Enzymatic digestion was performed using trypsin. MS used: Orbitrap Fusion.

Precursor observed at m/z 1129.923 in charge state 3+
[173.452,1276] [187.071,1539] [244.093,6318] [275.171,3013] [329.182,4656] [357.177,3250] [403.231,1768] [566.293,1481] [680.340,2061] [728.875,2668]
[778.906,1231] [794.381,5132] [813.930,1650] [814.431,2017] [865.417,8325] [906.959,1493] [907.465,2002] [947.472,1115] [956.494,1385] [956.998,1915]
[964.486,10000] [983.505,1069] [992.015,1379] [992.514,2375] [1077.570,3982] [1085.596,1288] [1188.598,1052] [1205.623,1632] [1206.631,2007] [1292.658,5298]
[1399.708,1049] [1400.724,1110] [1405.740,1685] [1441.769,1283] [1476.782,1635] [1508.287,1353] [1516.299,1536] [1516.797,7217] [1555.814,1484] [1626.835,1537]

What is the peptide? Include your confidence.
* DAGIPTFLIDREINAEGVAISQIVANNYQGAK, 0.99

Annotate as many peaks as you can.
275.171: y3; 403.231: y4; 566.293: y5; 680.340: y6; 794.381: y7; 865.417: y8; 964.486: y9; 1077.570: y10; 1205.623: y11; 1292.658: y12; 1405.740: y13; 1476.782: y14; 1516.299: y28++; 187.071: b2; 244.093: b3; 357.177: b4; 1441.769: b13; 1555.814: b14; 1626.835: b15; 813.930: b15++; 906.959: b17++; 956.494: b18++; 992.015: b19++; 1188.598: y11-NH3; 983.505: b19-NH3++; 329.182: a4; 814.431: b15++ M+1; 907.465: b17++ M+1; 956.998: b18++ M+1; 992.514: b19++ M+1; 1206.631: y11 M+1

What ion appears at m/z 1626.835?
The annotation at m/z 1626.835 is b15, which stands for the first 15 residues (DAGIPTFLIDREINA), charge 1+.

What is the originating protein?
D-ribose ABC transporter substrate-binding protein (WMQ36_02005, A0ABV1D021, Enterocloster hominis), residues 153 to 184.

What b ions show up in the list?
b2, b3, b4, b13, b14, b15, b17, b18 and b19.